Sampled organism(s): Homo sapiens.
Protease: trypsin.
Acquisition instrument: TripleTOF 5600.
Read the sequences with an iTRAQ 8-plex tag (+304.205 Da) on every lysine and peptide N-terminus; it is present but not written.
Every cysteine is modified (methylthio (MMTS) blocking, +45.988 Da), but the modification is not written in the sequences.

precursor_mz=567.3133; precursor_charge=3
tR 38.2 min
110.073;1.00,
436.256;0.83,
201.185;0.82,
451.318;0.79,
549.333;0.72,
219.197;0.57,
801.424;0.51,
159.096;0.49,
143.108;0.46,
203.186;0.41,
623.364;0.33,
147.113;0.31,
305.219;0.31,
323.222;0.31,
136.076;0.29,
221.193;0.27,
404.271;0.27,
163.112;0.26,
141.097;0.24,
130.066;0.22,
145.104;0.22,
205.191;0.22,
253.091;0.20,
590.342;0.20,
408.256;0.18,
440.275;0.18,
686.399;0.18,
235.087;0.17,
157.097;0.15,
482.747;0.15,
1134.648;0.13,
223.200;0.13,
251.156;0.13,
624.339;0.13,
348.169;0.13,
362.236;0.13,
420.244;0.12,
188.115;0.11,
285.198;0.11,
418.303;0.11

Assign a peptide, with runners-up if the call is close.
MLHDYIGDK [confident, 99%]

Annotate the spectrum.
ion	m/z
H immonium	110.07
Y immonium	136.08
a1	408.26
b1	436.26
y1	451.32
b5^2+	482.75
b2	549.33
y3	623.36
y8-17^2+	624.34
b3	686.40
b4	801.42

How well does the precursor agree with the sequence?
Expected m/z 567.3148; deviation -2.6 ppm.

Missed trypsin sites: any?
None.